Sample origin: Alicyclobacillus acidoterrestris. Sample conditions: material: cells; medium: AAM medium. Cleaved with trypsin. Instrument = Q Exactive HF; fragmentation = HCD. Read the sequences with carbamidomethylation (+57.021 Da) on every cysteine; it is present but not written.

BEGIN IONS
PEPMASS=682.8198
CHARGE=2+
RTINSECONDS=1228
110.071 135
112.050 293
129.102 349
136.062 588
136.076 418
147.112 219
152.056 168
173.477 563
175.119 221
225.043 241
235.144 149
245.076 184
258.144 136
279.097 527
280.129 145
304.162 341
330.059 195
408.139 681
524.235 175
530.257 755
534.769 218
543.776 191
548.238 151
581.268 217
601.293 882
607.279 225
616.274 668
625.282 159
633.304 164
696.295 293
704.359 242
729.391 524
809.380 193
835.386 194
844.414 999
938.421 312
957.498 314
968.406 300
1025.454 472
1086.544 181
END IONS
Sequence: YDEIDKAPEER, 99%
Elemental formula: C58H89N15O23; Calculated monoisotopic mass: 1363.6256 Da; Precursor mass error: -0.4 ppm; Intensity explained: 50%; Backbone bonds with an ion: 8 of 10; From protein: Elongation factor Tu (tuf, T0D867); Taxon: Alicyclobacillus acidoterrestris; Neutral mass: 1363.625 Da; Stretches of unproven order: Y1-D2, P8-E9
Peaks accounted for: 136.076: immonium Y | 175.119: y1 | 245.076: internal DE | 279.097: b2 | 304.162: y2 | 408.139: b3 | 530.257: y4 | 534.769: y9-H2O^2 | 543.776: y9^2 | 601.293: y5 | 729.391: y6 | 835.386: b7 | 844.414: y7 | 957.498: y8 | 1086.544: y9